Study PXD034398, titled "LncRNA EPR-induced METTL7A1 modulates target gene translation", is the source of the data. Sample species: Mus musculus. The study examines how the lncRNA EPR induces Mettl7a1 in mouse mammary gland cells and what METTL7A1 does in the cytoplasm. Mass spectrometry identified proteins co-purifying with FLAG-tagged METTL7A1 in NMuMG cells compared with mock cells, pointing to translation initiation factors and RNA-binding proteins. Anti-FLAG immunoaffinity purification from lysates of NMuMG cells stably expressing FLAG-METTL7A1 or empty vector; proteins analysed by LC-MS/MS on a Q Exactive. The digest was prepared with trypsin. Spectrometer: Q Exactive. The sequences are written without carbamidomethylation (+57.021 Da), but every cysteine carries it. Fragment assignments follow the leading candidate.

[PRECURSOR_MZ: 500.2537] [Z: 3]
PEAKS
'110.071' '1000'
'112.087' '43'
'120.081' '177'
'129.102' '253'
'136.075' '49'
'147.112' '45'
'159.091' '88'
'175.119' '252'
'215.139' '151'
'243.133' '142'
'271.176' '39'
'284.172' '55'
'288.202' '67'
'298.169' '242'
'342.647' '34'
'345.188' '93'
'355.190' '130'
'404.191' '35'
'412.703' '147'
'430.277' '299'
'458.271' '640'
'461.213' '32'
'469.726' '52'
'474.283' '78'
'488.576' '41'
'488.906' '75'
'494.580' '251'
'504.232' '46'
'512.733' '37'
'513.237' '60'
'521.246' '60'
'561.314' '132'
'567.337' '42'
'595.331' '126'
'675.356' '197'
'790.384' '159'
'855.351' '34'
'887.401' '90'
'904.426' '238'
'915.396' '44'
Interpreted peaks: 175.119 (y1 +R) | 288.202 (y2 +I) | 474.283 (y3 +W) | 561.314 (y4 +S) | 675.356 (y5 +N) | 790.384 (y6 +D) | 904.426 (y7 +N) | 521.246 (y8 2+ +H) | 345.188 (b3 +RTS) | 458.271 (b4 +L) | 595.331 (b5 +H) | 298.169 (b5 2+) | 355.190 (b6 2+ +N) | 412.703 (b7 2+ +D) | 469.726 (b8 2+ +N) | 513.237 (b9 2+ +S) | 271.176 (y2-NH3) | 887.401 (y7-NH3) | 512.733 (y8-NH3 2+) | 404.191 (b7-NH3 2+) | 461.213 (b8-NH3 2+) | 504.232 (b9-H2O 2+) | 430.277 (a4) | 567.337 (a5) | 494.580 (parent-NH3 3+) | 110.071 (imm. H) | 112.087 (imm. R-NH3) | 159.091 (imm. W)
Candidate sequences:
* RTSLHNDNSWIR (confidence 99%)
Molecular formula: C63H99N23O20 | Theoretical neutral mass: 1497.7437 Da | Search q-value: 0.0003 | Species: Mus musculus | Measured neutral mass: 1497.739 Da